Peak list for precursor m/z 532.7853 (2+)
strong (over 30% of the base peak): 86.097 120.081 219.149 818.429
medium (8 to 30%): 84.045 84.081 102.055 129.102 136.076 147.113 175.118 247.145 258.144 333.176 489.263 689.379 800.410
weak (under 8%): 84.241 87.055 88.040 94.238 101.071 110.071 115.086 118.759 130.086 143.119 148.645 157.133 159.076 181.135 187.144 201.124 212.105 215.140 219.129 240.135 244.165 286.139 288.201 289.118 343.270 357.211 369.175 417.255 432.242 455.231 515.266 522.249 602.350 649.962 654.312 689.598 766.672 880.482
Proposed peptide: FVESLGVE[Carbamidomethyl]K (confidence 0.90)
Mods: carbamidomethylation on E8 | Formula: C48H77N11O16 | Precursor error: +1.0 ppm | Matched intensity: 76% | Bonds covered: 7 of 8 | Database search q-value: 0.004 | Residues whose order the peaks leave open: F1-V2
Assigned peaks: 147.113 y1, 333.176 y2, 432.242 y3, 489.263 y4, 602.350 y5, 689.379 y6, 818.429 y7, 247.145 b2, 129.102 y1-H2O, 130.086 y1-NH3, 800.410 y7-H2O, 219.149 a2, 201.124 internal SL, 240.135 internal SLG-H2O, 258.144 internal SLG, 286.139 internal VE[Carbamidomethyl], 357.211 internal SLGV, 84.045 immonium E-H2O, 84.081 immonium K-NH3, 86.097 immonium L/I, 102.055 immonium E, 120.081 immonium F

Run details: Derived from Arabidopsis thaliana. Peptides were produced with trypsin as the protease. Measurements were performed with Q Exactive as the instrument. The peak lists were processed by MaxQuant, which moves fragments of known charge to their 1+ m/z.